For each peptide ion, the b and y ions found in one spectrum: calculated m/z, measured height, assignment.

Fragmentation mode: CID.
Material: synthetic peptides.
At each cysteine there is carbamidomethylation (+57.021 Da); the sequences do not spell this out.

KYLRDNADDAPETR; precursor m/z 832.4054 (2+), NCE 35
[276.17, 13] (y2)
[502.26, 5] (y4)
[561.35, 3] (b4)
[573.30, 88] (y5)
[630.28, 1] (y11(2+))
[676.38, 8] (b5)
[686.83, 1] (y12(2+))
[688.33, 29] (y6)
[768.36, 5] (y13(2+))
[790.42, 1] (b6)
[803.35, 3] (y7)
[861.46, 1] (b7)
[874.39, 2] (y8)
[976.48, 39] (b8)
[988.43, 10] (y9)
[1091.51, 100] (b9)
[1103.46, 5] (y10)
[1162.55, 6] (b10)
[1388.64, 17] (b12)
[1489.69, 1] (b13)

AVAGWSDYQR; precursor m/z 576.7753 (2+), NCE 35
[171.11, 3] (b2)
[175.12, 2] (y1)
[242.15, 9] (b3)
[299.17, 6] (b4)
[303.18, 4] (y2)
[334.65, 2] (y5(2+))
[427.69, 17] (y6(2+))
[456.20, 3] (y7(2+))
[466.24, 11] (y3)
[485.25, 29] (b5)
[491.72, 100] (y8(2+))
[541.26, 26] (y9(2+))
[581.27, 2] (y4)
[668.30, 69] (y5)
[687.31, 4] (b7)
[850.37, 3] (b8)
[854.38, 25] (y6)
[911.40, 39] (y7)
[978.43, 7] (b9)
[982.44, 46] (y8)

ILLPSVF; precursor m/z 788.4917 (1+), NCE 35
[265.15, 3] (y2)
[340.26, 1] (b3)
[352.19, 1] (y3)
[449.24, 100] (y4)
[524.34, 2] (b5)
[562.32, 22] (y5)
[623.41, 75] (b6)

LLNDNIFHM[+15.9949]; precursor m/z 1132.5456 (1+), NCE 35
[450.18, 13] (y3)
[563.26, 3] (y4)
[570.29, 4] (b5)
[677.31, 15] (y5)
[683.37, 11] (b6)
[792.33, 6] (y6)
[830.44, 9] (b7)
[906.38, 10] (y7)
[967.50, 100] (b8)
[1019.46, 1] (y8)

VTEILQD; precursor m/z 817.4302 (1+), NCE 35
[262.10, 5] (y2)
[330.17, 8] (b3)
[375.19, 22] (y3)
[443.25, 44] (b4)
[488.27, 10] (y4)
[556.33, 92] (b5)
[617.31, 8] (y5)
[684.39, 100] (b6)
[718.36, 2] (y6)

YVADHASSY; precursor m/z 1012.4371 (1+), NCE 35
[449.20, 2] (b4)
[564.24, 28] (y5)
[586.26, 45] (b5)
[657.30, 100] (b6)
[679.27, 17] (y6)
[744.33, 58] (b7)
[750.31, 33] (y7)
[831.36, 63] (b8)
[849.37, 7] (y8)

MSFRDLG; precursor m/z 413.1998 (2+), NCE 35
[189.12, 4] (y2)
[219.08, 27] (b2)
[261.63, 2] (b4(2+))
[304.15, 4] (y3)
[319.14, 5] (b5(2+))
[347.68, 18] (y6(2+))
[366.15, 8] (b3)
[375.68, 49] (b6(2+))
[460.25, 10] (y4)
[522.25, 5] (b4)
[607.32, 82] (y5)
[637.28, 13] (b5)
[694.35, 100] (y6)
[750.36, 3] (b6)

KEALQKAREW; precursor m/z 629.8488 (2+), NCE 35
[205.10, 3] (y1)
[258.14, 12] (b2)
[329.18, 5] (b3)
[409.22, 1] (y6(2+))
[442.27, 14] (b4)
[463.28, 24] (b8(2+))
[465.76, 8] (y7(2+))
[490.24, 26] (y3)
[501.28, 64] (y8(2+))
[527.80, 76] (b9(2+))
[561.28, 65] (y4)
[565.80, 100] (y9(2+))
[570.32, 11] (b5)
[689.37, 73] (y5)
[698.42, 19] (b6)
[769.46, 9] (b7)
[817.43, 53] (y6)
[925.56, 9] (b8)
[930.52, 27] (y7)
[1001.55, 57] (y8)
[1054.60, 1] (b9)
[1130.60, 28] (y9)

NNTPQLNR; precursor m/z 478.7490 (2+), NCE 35
[175.12, 4] (y1)
[229.09, 44] (b2)
[289.16, 7] (y2)
[314.18, 9] (y5(2+))
[330.14, 28] (b3)
[364.71, 6] (y6(2+))
[402.25, 7] (y3)
[421.73, 6] (y7(2+))
[427.19, 3] (b4)
[530.30, 2] (y4)
[555.25, 2] (b5)
[627.36, 100] (y5)
[668.34, 2] (b6)
[728.40, 35] (y6)
[782.38, 2] (b7)

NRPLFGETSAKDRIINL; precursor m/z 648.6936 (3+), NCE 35
[246.14, 8] (y2)
[271.15, 17] (b2)
[314.71, 1] (y5(2+))
[343.19, 6] (b6(2+))
[359.23, 4] (y3)
[407.71, 10] (b7(2+))
[436.27, 7] (y7(2+))
[458.24, 21] (b8(2+))
[471.79, 13] (y8(2+))
[472.31, 11] (y4)
[481.29, 14] (b4)
[501.75, 15] (b9(2+))
[515.31, 14] (y9(2+))
[537.27, 4] (b10(2+))
[565.83, 94] (y10(2+))
[601.32, 7] (b11(2+))
[628.41, 70] (y5)
[630.35, 13] (y11(2+))
[658.86, 18] (y12(2+))
[685.38, 13] (b6)
[732.40, 6] (y13(2+))
[736.88, 21] (b13(2+))
[743.44, 46] (y6)
[788.94, 3] (y14(2+))
[793.43, 39] (b14(2+))
[814.42, 82] (b7)
[837.46, 69] (y15(2+))
[849.97, 100] (b15(2+))
[871.54, 38] (y7)
[906.99, 11] (b16(2+))
[915.47, 21] (b8)
[942.57, 15] (y8)
[1002.50, 8] (b9)
[1029.61, 14] (y9)
[1073.54, 21] (b10)
[1130.65, 4] (y10)
[1316.72, 1] (y12)

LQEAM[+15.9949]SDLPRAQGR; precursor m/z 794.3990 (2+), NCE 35
[242.15, 5] (b2)
[360.20, 3] (y3)
[371.19, 15] (b3)
[399.24, 100] (y7(2+))
[431.24, 34] (y4)
[442.23, 13] (b4)
[456.75, 11] (y8(2+))
[500.27, 10] (y9(2+))
[573.79, 3] (y10(2+))
[579.28, 3] (b10(2+))
[587.34, 5] (y5)
[589.27, 10] (b5)
[609.31, 54] (y11(2+))
[614.80, 3] (b11(2+))
[673.83, 13] (y12(2+))
[676.30, 5] (b6)
[678.83, 5] (b12(2+))
[684.39, 38] (y6)
[737.86, 49] (y13(2+))
[797.47, 71] (y7)
[904.41, 11] (b8)
[912.50, 7] (y8)
[999.53, 3] (y9)
[1157.56, 11] (b10)
[1217.61, 2] (y11)
[1228.60, 3] (b11)
[1356.66, 7] (b12)
[1413.68, 8] (b13)

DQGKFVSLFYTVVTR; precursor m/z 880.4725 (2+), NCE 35
[276.17, 3] (y2)
[301.11, 4] (b3)
[375.24, 7] (y3)
[429.21, 8] (b4)
[438.23, 2] (b8(2+))
[443.25, 4] (y7(2+))
[474.30, 10] (y4)
[499.79, 4] (y8(2+))
[543.30, 4] (y9(2+))
[575.35, 13] (y5)
[576.28, 20] (b5)
[592.84, 2] (y10(2+))
[593.30, 3] (b10(2+))
[643.82, 7] (b11(2+))
[666.37, 4] (y11(2+))
[675.35, 33] (b6)
[693.36, 3] (b12(2+))
[730.42, 20] (y12(2+))
[738.41, 28] (y6)
[742.89, 5] (b13(2+))
[758.93, 20] (y13(2+))
[762.38, 10] (b7)
[793.42, 11] (b14(2+))
[822.96, 96] (y14(2+))
[885.48, 16] (y7)
[998.57, 30] (y8)
[1022.53, 7] (b9)
[1085.60, 100] (y9)
[1184.67, 66] (y10)
[1185.59, 36] (b10)
[1286.64, 5] (b11)
[1331.74, 79] (y11)
[1385.71, 5] (b12)
[1484.78, 3] (b13)
[1516.85, 13] (y13)
[1585.83, 5] (b14)

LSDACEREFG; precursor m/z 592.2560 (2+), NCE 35
[201.12, 8] (b2)
[223.11, 14] (y2)
[316.15, 9] (b3)
[352.15, 2] (y3)
[387.19, 10] (b4)
[399.17, 4] (y6(2+))
[416.68, 3] (b7(2+))
[434.68, 6] (y7(2+))
[481.21, 11] (b8(2+))
[492.20, 9] (y8(2+))
[508.25, 19] (y4)
[535.71, 12] (y9(2+))
[547.22, 11] (b5)
[554.74, 100] (b9(2+))
[637.29, 24] (y5)
[676.26, 7] (b6)
[797.32, 50] (y6)
[832.36, 11] (b7)
[868.36, 21] (y7)
[961.40, 42] (b8)
[983.39, 45] (y8)
[1070.42, 14] (y9)

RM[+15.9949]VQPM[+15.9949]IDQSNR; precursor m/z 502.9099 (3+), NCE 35
[175.12, 1] (y1)
[252.63, 1] (y4(2+))
[266.14, 6] (b4(2+))
[289.16, 3] (y2)
[310.14, 3] (y5(2+))
[314.67, 9] (b5(2+))
[366.69, 6] (y6(2+))
[376.19, 10] (y3)
[388.18, 40] (b6(2+))
[403.21, 5] (b3)
[444.73, 36] (b7(2+))
[488.73, 100] (y8(2+))
[531.27, 63] (b4)
[552.76, 2] (y9(2+))
[566.27, 9] (b9(2+))
[602.29, 4] (y10(2+))
[609.78, 5] (b10(2+))
[619.28, 35] (y5)
[666.81, 1] (b11(2+))
[732.36, 19] (y6)
[775.36, 9] (b6)
[888.44, 2] (b7)
[976.45, 4] (y8)